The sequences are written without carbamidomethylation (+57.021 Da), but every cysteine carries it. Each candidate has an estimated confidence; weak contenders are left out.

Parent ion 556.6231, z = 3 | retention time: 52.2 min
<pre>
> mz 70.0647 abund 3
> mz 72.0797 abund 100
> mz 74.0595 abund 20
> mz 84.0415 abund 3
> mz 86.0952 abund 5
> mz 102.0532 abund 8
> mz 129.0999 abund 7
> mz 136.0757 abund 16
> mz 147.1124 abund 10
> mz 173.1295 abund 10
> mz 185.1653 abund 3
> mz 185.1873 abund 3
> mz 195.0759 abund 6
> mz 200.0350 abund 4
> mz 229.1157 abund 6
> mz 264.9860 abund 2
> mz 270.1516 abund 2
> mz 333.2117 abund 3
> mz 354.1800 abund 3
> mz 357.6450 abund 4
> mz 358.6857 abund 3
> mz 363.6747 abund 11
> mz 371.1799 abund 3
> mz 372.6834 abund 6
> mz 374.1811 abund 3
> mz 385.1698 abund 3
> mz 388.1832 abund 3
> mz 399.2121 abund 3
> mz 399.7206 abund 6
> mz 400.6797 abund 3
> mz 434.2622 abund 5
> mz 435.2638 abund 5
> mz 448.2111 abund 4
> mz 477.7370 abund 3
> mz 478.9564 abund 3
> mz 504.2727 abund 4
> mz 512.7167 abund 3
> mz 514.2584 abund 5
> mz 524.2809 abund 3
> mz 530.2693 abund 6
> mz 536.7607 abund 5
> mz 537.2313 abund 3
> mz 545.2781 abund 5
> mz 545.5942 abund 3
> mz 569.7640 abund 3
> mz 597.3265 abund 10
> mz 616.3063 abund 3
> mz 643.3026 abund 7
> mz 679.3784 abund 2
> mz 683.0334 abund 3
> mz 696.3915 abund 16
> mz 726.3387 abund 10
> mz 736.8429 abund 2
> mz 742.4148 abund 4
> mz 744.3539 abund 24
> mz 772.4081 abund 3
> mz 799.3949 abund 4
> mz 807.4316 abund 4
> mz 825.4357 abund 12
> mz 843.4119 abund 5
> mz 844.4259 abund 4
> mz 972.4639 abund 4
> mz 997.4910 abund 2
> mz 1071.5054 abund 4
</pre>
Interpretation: RIDEETVEVYTSVK (confidence 99%)
Mods: none
Molecular formula: C72H118N18O27
Calculated monoisotopic mass: 1666.8414 Da
Share of listed intensity explained: 65%
Organism: Haloferax mediterranei
Specificity: one end was not made by the enzyme
Residues the ladder does not order: R1-E4, S12-V13
Identified fragments: 147.1124 y1 | 74.0595 y1 2+ | 333.2117 y3 | 434.2622 y4 | 597.3265 y5 | 696.3915 y6 | 825.4357 y7 | 514.2584 b4 | 643.3026 b5 | 744.3539 b6 | 372.6834 b6 2+ | 843.4119 b7 | 972.4639 b8 | 679.3784 y6-NH3 | 807.4316 y7-H2O | 504.2727 y9-H2O 2+ | 726.3387 b6-H2O | 363.6747 b6-H2O 2+ | 477.7370 b8-H2O 2+ | 229.1157 int ID | 72.0797 immonium V | 86.0952 immonium L/I | 136.0757 immonium Y

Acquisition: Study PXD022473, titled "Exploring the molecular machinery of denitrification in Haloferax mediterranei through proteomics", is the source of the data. This one is from Haloferax mediterranei ATCC 33500. Conditions of this sample: strain: R-4 (ATCC 33500); material: membrane fraction (detergent micelles); genotype: wild type; treatment: anaerobic with 50 mM nitrate (denitrifying); time: 6 days anaerobic incubation; medium: 20% salt water with 0.5% yeast extract; extract: Triton X-100 solubilised membrane proteins; method: reversed-phase peptide LC, positive ESI QTOF, Auto MS/MS. Digestion protease: trypsin. Fragmentation by CID.